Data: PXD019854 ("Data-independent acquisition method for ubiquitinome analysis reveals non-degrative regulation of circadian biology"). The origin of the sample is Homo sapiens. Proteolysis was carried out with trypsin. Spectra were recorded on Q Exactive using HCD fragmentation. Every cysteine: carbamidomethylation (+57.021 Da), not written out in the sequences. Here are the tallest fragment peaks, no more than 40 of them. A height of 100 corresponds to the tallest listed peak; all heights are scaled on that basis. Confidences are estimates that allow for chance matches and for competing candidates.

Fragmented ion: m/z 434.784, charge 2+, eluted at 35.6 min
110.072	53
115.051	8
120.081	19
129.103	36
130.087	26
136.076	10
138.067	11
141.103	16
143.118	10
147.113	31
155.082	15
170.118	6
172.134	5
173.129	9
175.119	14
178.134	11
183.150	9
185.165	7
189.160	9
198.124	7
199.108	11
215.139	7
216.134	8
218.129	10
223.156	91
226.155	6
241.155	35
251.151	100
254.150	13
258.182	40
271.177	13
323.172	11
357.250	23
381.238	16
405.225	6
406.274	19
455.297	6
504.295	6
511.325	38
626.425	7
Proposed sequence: K(gg)GVLPLK [90%]
Elemental formula: C40H73N11O10
Matched intensity: 16%
Protein's organism: Homo sapiens
Precursor neutral mass: 867.553 Da
Stretches of unproven order: G2-L4, P5-L6
Identified fragments:
y1-H2O 129.103
y1-NH3 130.087
y1 147.113
y3 357.250
y6 626.425